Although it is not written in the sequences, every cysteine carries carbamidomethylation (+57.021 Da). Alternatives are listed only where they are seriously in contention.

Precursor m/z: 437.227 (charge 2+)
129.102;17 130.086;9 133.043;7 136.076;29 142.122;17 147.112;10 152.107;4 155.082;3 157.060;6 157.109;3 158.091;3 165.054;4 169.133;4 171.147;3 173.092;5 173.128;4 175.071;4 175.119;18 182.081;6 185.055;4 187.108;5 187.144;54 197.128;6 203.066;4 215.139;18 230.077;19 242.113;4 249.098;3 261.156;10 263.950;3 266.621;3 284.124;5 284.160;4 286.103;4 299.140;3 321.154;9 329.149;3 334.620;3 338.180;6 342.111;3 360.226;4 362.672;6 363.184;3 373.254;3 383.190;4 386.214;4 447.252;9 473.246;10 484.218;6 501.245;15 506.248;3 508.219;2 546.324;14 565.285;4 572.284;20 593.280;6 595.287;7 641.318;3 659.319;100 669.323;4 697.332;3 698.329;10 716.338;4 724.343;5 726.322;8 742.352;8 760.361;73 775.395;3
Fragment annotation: 136.076 -> immonium Y, 157.109 -> y1-H2O, 158.091 -> y1-NH3, 175.119 -> y1, 187.144 -> a2, 197.128 -> b2-H2O, 215.139 -> b2, 284.160 -> b3-H2O, 321.154 -> y2-NH3, 338.180 -> y2, 484.218 -> y3-NH3, 501.245 -> y3, 572.284 -> y4, 659.319 -> y5, 742.352 -> y6-H2O, 760.361 -> y6
Likeliest peptide: ITSAYYR (confidence 99%)
Mods: none
Formula: C40H60N10O12
Explained intensity: 55%
Residues the ladder does not order: none

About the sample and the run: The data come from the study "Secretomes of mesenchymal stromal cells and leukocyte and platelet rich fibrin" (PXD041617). Biological source: Homo sapiens. Recorded for this sample: material: L-PRF conditioned medium; extract: conditioned medium, 3 kDa ultrafiltration. Digestion protease: trypsin. The instrument was LTQ Orbitrap Elite, and the fragmentation method was HCD.